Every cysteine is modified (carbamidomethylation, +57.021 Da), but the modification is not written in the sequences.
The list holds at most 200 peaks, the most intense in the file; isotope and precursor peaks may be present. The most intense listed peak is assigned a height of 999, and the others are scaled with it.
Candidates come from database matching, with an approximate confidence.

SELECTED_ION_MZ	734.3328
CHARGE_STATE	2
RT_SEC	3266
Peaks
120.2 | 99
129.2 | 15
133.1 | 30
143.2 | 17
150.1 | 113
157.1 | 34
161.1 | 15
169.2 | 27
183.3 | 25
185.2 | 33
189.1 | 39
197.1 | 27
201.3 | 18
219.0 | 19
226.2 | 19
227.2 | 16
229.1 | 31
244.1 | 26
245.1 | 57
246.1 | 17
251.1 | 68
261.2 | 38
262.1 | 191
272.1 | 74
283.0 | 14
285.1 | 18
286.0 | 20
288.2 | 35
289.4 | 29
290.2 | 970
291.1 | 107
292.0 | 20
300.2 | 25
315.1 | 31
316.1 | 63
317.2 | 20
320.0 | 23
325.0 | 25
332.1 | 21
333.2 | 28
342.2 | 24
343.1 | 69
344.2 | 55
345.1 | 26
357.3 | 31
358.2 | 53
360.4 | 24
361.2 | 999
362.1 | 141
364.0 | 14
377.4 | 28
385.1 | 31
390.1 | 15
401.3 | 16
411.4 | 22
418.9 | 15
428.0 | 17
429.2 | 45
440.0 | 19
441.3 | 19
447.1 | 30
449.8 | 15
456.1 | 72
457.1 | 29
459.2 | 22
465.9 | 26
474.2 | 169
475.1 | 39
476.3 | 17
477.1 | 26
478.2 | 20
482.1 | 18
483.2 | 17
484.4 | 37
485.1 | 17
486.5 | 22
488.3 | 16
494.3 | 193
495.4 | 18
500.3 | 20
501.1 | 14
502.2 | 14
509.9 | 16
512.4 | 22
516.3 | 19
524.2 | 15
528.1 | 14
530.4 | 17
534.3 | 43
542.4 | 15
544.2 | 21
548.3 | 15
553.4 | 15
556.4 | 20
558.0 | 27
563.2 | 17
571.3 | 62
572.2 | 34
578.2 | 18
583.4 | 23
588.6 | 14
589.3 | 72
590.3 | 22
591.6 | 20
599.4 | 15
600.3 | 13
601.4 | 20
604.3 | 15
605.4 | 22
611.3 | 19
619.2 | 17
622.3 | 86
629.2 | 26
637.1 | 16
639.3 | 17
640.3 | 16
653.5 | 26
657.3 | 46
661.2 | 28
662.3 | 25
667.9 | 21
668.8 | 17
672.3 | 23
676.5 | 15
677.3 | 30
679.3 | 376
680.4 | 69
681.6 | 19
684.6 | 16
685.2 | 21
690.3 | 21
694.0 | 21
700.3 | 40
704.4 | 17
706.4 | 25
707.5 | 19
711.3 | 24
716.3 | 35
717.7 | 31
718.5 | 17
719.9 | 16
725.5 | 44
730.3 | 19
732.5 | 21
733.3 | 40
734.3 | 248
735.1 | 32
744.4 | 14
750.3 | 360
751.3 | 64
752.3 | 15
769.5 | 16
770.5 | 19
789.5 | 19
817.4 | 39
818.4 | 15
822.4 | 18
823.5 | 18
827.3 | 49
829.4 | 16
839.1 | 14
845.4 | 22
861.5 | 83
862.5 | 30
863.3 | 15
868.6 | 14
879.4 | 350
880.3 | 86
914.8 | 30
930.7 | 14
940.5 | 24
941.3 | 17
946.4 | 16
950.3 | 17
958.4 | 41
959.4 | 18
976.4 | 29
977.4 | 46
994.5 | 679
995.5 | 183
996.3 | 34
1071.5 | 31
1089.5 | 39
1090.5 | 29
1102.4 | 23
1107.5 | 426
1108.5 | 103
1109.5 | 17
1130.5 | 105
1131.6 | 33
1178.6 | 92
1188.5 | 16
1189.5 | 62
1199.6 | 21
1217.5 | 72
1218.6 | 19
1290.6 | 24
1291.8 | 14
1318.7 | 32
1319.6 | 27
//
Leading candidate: [Formyl]-NFALDEAGQRSTM
Estimated probability: 60%
Next best: something else (40%)
Neutral mass: 1466.651 Da
Peaks accounted for: 120.2 -> imm(F) | 150.1 -> y1 | 251.1 -> y2 | 262.1 -> a2 | 272.1 -> b2-H2O | 290.2 -> b2 | 333.2 -> a3 | 343.1 -> b3-H2O | 361.2 -> b3 | 362.1 -> b3 M+1 | 474.2 -> b4 | 475.1 -> b4 M+1 | 494.3 -> y4 | 495.4 -> y4 M+1 | 571.3 -> b5-H2O | 589.3 -> b5 | 590.3 -> b5 M+1 | 622.3 -> y5 | 679.3 -> y6 | 680.4 -> y6 M+1 | 700.3 -> b6-H2O | 750.3 -> y7 | 751.3 -> y7 M+1 | 879.4 -> y8 | 880.3 -> y8 M+1 | 976.4 -> y9-H2O | 994.5 -> y9 | 995.5 -> y9 M+1 | 1089.5 -> y10-H2O | 1107.5 -> y10 | 1108.5 -> y10 M+1 | 1130.5 -> b10 | 1131.6 -> b10 M+1 | 1178.6 -> y11 | 1199.6 -> b11-H2O | 1217.5 -> b11 | 1218.6 -> b11 M+1 | 1318.7 -> b12 | 1319.6 -> b12 M+1

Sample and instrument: The sample analysed here came from Sus scrofa domesticus. Sample details: strain: Duroc; material: seminal plasma extracellular vesicles; method: nano-LC C18, Orbitrap Fusion Lumos, positive mode, data-dependent acquisition. Proteins were digested with trypsin. Precursor fragmentation: HCD. MS2 resolution: low (0.5 m/z tolerance).